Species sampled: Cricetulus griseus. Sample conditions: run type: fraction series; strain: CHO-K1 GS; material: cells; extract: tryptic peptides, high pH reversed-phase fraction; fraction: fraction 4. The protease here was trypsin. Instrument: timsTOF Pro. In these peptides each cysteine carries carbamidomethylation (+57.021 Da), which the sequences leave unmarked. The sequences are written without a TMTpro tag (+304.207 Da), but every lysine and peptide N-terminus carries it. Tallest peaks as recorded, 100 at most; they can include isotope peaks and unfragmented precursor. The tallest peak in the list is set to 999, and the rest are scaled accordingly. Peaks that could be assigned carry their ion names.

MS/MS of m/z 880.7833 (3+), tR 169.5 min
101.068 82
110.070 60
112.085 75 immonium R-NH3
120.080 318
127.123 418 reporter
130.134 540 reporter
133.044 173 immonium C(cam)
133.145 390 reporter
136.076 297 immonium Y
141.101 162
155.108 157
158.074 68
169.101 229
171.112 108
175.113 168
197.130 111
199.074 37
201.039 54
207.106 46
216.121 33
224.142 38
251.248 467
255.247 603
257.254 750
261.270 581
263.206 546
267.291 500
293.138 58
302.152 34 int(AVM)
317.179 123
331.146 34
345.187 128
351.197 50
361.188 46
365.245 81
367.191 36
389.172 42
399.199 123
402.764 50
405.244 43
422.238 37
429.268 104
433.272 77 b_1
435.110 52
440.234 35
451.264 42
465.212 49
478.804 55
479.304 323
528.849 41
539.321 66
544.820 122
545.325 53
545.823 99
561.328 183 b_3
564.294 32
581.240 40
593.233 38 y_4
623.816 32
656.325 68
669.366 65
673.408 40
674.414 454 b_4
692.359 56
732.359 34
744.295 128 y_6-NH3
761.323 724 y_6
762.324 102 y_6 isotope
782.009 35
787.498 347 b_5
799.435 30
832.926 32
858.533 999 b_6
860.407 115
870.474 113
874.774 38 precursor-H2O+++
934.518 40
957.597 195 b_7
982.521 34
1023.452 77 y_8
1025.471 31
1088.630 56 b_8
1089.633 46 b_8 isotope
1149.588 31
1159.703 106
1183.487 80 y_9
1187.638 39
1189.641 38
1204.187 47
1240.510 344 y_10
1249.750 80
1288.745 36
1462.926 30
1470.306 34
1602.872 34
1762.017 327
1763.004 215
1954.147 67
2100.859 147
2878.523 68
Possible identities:
* QAGLLAVMAQLGCYVPAEECR: 99%
Mods: only the fixed ones
Share of listed intensity explained: 39%
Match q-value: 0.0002
Order not fixed by the main ion series: A2-G3, A9-L11, Y14-V15, P16-A17, E18-R21